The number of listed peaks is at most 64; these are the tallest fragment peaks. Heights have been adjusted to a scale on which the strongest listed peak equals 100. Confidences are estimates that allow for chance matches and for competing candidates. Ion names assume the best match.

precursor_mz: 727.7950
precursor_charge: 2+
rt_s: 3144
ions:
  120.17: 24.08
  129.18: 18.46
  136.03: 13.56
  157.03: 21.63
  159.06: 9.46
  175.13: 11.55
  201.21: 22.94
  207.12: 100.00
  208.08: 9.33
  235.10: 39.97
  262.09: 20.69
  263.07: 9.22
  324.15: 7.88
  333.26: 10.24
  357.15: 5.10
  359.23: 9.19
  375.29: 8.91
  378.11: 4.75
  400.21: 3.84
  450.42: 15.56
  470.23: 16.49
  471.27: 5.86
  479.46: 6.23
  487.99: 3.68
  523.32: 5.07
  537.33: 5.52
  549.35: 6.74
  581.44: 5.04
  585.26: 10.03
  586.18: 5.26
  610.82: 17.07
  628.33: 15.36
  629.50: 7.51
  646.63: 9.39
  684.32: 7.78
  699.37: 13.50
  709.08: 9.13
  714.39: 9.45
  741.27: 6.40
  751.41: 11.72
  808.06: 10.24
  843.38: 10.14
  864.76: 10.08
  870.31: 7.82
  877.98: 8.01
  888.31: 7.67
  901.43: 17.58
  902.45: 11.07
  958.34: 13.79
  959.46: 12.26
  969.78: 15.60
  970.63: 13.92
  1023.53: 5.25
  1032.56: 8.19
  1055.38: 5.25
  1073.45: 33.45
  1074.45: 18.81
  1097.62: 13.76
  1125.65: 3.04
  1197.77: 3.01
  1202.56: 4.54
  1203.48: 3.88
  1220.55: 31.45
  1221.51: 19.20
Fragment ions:
120.17 → F immonium
129.18 → y1-H2O+
159.06 → W immonium
207.12 → a2+
235.10 → b2+
333.26 → y2+
470.23 → y3+
471.27 → y3+ 13C
537.33 → y8++
585.26 → y4+
610.82 → y9++
684.32 → y10++
714.39 → y5+
741.27 → b6+
843.38 → y6+
870.31 → b7+
958.34 → y7+
1055.38 → y8-H2O+
1073.45 → y8+
1074.45 → y8+ 13C
1202.56 → y9-H2O+
1220.55 → y9+
1221.51 → y9+ 13C
Likeliest peptide: SFFDDEEDHWK
Reliability: 0.99
Lower-ranked matches: none
Modifications: none
Elemental formula: C66H83N15O23
Backbone bonds with an ion: 9 of 10
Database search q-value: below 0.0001
Protein match: Kinesin-like protein KIF3B (Kif3b, Q61771)
Location: 603-613
Species: Mus musculus

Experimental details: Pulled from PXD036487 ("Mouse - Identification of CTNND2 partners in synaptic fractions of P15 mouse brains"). Species sampled: Mus musculus. The study seeks binding partners of the synaptic protein CTNND2 (delta-catenin) in developing synapses. Synaptic membrane fractions from postnatal day 15 mouse brains were immunoprecipitated with an anti-CTNND2 antibody or control rabbit IgG, and the bound proteins were identified by LC-MS/MS. The digesting enzyme was trypsin. The instrument in this experiment was Orbitrap Fusion; ions were fragmented by HCD. Fragments were measured at unit resolution, so match them within 0.5 m/z.